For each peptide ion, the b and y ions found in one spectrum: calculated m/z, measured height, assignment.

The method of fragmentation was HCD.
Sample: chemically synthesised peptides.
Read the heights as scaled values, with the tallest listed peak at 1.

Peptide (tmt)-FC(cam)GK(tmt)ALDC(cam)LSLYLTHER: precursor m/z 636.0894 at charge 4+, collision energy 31
x:175.119 | h:0.26 | ann:y1
x:271.638 | h:0.07 | ann:y4 2+
x:304.162 | h:0.10 | ann:y2
x:328.180 | h:0.06 | ann:y5 2+
x:409.711 | h:0.17 | ann:y6 2+
x:441.220 | h:0.20 | ann:y3
x:466.253 | h:0.06 | ann:y7 2+
x:476.278 | h:0.18 | ann:b4 2+
x:509.769 | h:0.11 | ann:y8 2+
x:511.797 | h:0.33 | ann:b5 2+
x:542.268 | h:0.59 | ann:y4
x:568.339 | h:0.36 | ann:b6 2+
x:625.852 | h:1.00 | ann:b7 2+
x:655.352 | h:0.66 | ann:y5
x:705.867 | h:0.67 | ann:b8 2+
x:762.409 | h:0.35 | ann:b9 2+
x:805.925 | h:0.75 | ann:b10 2+
x:818.416 | h:0.85 | ann:y6
x:862.467 | h:0.54 | ann:b11 2+
x:931.500 | h:0.37 | ann:y7
x:943.999 | h:0.26 | ann:b12 2+
x:1018.532 | h:0.40 | ann:y8

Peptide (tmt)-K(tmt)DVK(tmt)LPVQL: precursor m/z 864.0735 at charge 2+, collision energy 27
x:260.160 | h:0.06 | ann:y2
x:456.282 | h:0.21 | ann:y4
x:569.366 | h:0.06 | ann:y5
x:579.894 | h:0.15 | ann:b4 2+
x:587.428 | h:0.05 | ann:b1
x:636.436 | h:0.75 | ann:b5 2+
x:684.963 | h:0.08 | ann:b6 2+
x:702.455 | h:0.37 | ann:b2
x:734.497 | h:0.98 | ann:b7 2+
x:798.526 | h:1.00 | ann:b8 2+
x:801.523 | h:0.05 | ann:b3
x:926.624 | h:0.08 | ann:y6
x:1025.692 | h:0.24 | ann:y7
x:1140.719 | h:0.05 | ann:y8
x:1271.865 | h:0.13 | ann:b5

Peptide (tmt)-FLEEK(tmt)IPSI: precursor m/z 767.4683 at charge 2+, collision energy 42
x:219.134 | h:0.11 | ann:y2
x:316.187 | h:0.22 | ann:y3
x:377.239 | h:0.78 | ann:b1
x:429.271 | h:0.02 | ann:y4
x:490.323 | h:0.35 | ann:b2
x:553.337 | h:1.00 | ann:b5 2+
x:609.879 | h:0.26 | ann:b6 2+
x:619.365 | h:0.42 | ann:b3
x:658.405 | h:0.02 | ann:b7 2+
x:701.921 | h:0.04 | ann:b8 2+
x:748.408 | h:0.46 | ann:b4
x:786.529 | h:0.04 | ann:y5
x:915.571 | h:0.03 | ann:y6
x:1044.614 | h:0.05 | ann:y7
x:1105.666 | h:0.06 | ann:b5
x:1157.698 | h:0.03 | ann:y8
x:1218.750 | h:0.01 | ann:b6

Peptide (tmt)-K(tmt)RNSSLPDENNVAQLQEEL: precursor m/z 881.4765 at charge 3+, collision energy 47
x:132.102 | h:0.26 | ann:y1
x:261.145 | h:0.01 | ann:y2
x:372.268 | h:0.06 | ann:b2 2+
x:429.290 | h:0.06 | ann:b3 2+
x:472.806 | h:0.06 | ann:b4 2+
x:516.322 | h:0.27 | ann:b5 2+
x:572.864 | h:0.27 | ann:b6 2+
x:587.428 | h:0.06 | ann:b1
x:621.390 | h:0.07 | ann:b7 2+
x:678.904 | h:1.00 | ann:b8 2+
x:743.425 | h:0.23 | ann:b9 2+
x:800.446 | h:0.40 | ann:b10 2+
x:857.468 | h:0.39 | ann:b11 2+
x:907.002 | h:0.03 | ann:b12 2+
x:944.604 | h:0.02 | ann:b4
x:1031.636 | h:0.03 | ann:b5
x:1144.720 | h:0.05 | ann:b6
x:1356.800 | h:0.05 | ann:b8

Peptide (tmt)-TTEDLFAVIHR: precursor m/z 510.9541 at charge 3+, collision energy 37
x:175.119 | h:0.35 | ann:y1
x:213.135 | h:0.03 | ann:y3 2+
x:262.669 | h:0.03 | ann:y4 2+
x:298.187 | h:0.03 | ann:y5 2+
x:312.178 | h:0.12 | ann:y2
x:331.218 | h:0.03 | ann:b1
x:371.722 | h:0.01 | ann:y6 2+
x:425.262 | h:0.21 | ann:y3
x:432.266 | h:0.05 | ann:b2
x:524.330 | h:0.25 | ann:y4
x:561.308 | h:0.11 | ann:b3
x:595.367 | h:0.39 | ann:y5
x:676.335 | h:1.00 | ann:b4
x:742.436 | h:0.19 | ann:y6
x:789.419 | h:0.40 | ann:b5
x:936.488 | h:0.06 | ann:b6
x:1007.525 | h:0.04 | ann:b7

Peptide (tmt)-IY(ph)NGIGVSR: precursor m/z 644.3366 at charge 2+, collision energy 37
x:175.119 | h:1.00 | ann:y1
x:262.151 | h:0.26 | ann:y2
x:343.254 | h:0.34 | ann:b1
x:361.219 | h:0.11 | ann:y3
x:418.241 | h:0.33 | ann:y4
x:531.325 | h:0.10 | ann:y5
x:586.284 | h:0.05 | ann:b2
x:588.346 | h:0.11 | ann:y6
x:700.327 | h:0.13 | ann:b3
x:702.389 | h:0.07 | ann:y7
x:757.348 | h:0.37 | ann:b4
x:870.432 | h:0.28 | ann:b5
x:927.454 | h:0.28 | ann:b6
x:945.419 | h:0.21 | ann:y8
x:1026.522 | h:0.13 | ann:b7

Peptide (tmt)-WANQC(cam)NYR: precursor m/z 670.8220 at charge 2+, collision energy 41
x:175.119 | h:1.00 | ann:y1
x:338.182 | h:0.21 | ann:y2
x:416.250 | h:0.50 | ann:b1
x:452.225 | h:0.09 | ann:y3
x:487.287 | h:0.50 | ann:b2
x:601.330 | h:0.55 | ann:b3
x:612.256 | h:0.11 | ann:y4
x:729.388 | h:0.35 | ann:b4
x:740.314 | h:0.10 | ann:y5
x:854.357 | h:0.19 | ann:y6
x:889.419 | h:0.14 | ann:b5
x:925.394 | h:0.54 | ann:y7
x:1003.462 | h:0.17 | ann:b6

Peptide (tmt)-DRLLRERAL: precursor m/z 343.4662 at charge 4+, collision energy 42
x:132.102 | h:0.20 | ann:y1
x:203.139 | h:0.08 | ann:y2
x:244.645 | h:0.02 | ann:y4 2+
x:251.153 | h:1.00 | ann:b2 2+
x:295.194 | h:0.16 | ann:b5 3+
x:307.695 | h:0.11 | ann:b3 2+
x:322.696 | h:0.28 | ann:y5 2+
x:342.889 | h:0.02 | ann:y8 3+
x:345.197 | h:0.65 | ann:b1
x:359.240 | h:0.16 | ann:y3
x:364.237 | h:0.08 | ann:b4 2+
x:379.238 | h:0.40 | ann:y6 2+
x:390.242 | h:0.05 | ann:b7 3+
x:435.780 | h:0.10 | ann:y7 2+
x:488.283 | h:0.24 | ann:y4
x:501.298 | h:0.06 | ann:b2
x:506.809 | h:0.35 | ann:b6 2+
x:644.384 | h:0.03 | ann:y5
x:727.466 | h:0.04 | ann:b4

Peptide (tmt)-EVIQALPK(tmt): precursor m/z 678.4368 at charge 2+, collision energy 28
x:359.213 | h:0.25 | ann:b1
x:376.276 | h:0.05 | ann:y1
x:458.281 | h:0.32 | ann:b2
x:473.328 | h:1.00 | ann:y2
x:571.365 | h:0.23 | ann:b3
x:586.413 | h:0.16 | ann:y3
x:657.450 | h:0.20 | ann:y4
x:699.424 | h:0.23 | ann:b4
x:770.461 | h:0.29 | ann:b5
x:785.508 | h:0.21 | ann:y5
x:883.545 | h:0.47 | ann:b6
x:898.592 | h:0.15 | ann:y6
x:997.661 | h:0.07 | ann:y7

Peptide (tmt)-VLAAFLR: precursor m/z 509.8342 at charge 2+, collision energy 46
x:175.119 | h:0.93 | ann:y1
x:288.203 | h:0.13 | ann:y2
x:329.239 | h:0.46 | ann:b1
x:435.271 | h:0.06 | ann:y3
x:442.323 | h:0.47 | ann:b2
x:506.309 | h:0.08 | ann:y4
x:513.360 | h:1.00 | ann:b3
x:577.346 | h:0.11 | ann:y5
x:584.397 | h:0.90 | ann:b4
x:690.430 | h:0.19 | ann:y6
x:731.465 | h:0.13 | ann:b5